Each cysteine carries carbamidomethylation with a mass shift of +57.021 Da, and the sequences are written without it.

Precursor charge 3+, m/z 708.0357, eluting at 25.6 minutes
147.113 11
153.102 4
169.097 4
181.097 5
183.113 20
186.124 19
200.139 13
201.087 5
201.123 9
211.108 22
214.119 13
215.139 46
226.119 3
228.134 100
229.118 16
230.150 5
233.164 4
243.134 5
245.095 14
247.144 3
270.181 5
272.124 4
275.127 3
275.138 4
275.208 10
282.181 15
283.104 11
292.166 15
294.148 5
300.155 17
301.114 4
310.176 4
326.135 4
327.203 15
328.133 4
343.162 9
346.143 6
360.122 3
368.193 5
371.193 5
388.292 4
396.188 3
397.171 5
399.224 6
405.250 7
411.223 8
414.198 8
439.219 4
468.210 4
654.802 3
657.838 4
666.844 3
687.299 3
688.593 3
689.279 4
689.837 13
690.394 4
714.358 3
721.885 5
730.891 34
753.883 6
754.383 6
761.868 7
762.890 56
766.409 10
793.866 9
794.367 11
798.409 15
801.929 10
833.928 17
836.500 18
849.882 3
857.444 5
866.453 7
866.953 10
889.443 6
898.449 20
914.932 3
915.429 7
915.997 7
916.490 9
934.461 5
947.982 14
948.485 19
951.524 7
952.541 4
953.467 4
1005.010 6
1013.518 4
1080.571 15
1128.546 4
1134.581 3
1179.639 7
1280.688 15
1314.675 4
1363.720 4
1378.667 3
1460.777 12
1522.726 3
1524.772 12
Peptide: INVEAAPM[+15.9949]TVEDYRELKK
Est. probability: 99%
Molecular formula: C92H152N24O31S; Calculated mass: 2121.0776 Da; Bond coverage: 15 of 17; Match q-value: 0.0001; From protein: Biotin and thiamin synthesis associated (Cthe_0654, A3DD60); Species: Acetivibrio thermocellus; Neutral mass: 2121.085 Da
Explained peaks:
- 147.113: y1
- 169.097: int. AP
- 183.113: int. TV-H2O
- 186.124: int. NV-CO
- 200.139: a2
- 201.087: int. EA
- 201.123: int. TV
- 211.108: b2-NH3
- 214.119: int. NV
- 215.139: int. EL-CO
- 228.134: b2
- 229.118: int. VE
- 243.134: int. EL
- 245.095: int. PM[+15.9949]
- 272.124: int. EAA
- 275.208: y2
- 300.155: int. VEA
- 310.176: b3-NH3
- 327.203: b3
- 328.133: int. PM[+15.9949]T-H2O
- 343.162: int. NVE
- 346.143: int. PM[+15.9949]T
- 371.193: int. VEAA
- 388.292: y3
- 414.198: int. NVEA
- 439.219: b4-NH3
- 689.279: int. PM[+15.9949]TVED
- 714.358: y11++
- 730.891: y12-CH4SO++
- 753.883: y12-H2O++
- 754.383: y12-NH3++
- 762.890: y12++
- 766.409: y13-CH4SO++
- 798.409: y13++
- 801.929: y14-CH4SO++
- 833.928: y14++
- 836.500: y6
- 866.453: y15-CH4SO++
- 866.953: y15-CH4SO++ M+1
- 889.443: y15-H2O++
- 898.449: y15++
- 947.982: y16++
- 948.485: y16++ M+1
- 951.524: y7
- 1005.010: y17++
- 1080.571: y8
- 1179.639: y9
- 1280.688: y10
- 1363.720: y11-CH4SO
- 1460.777: y12-CH4SO
- 1524.772: y12

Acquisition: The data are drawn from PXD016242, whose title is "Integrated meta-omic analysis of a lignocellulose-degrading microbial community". Proteins were proteolysed with trypsin. Instrument: Q Exactive, HCD.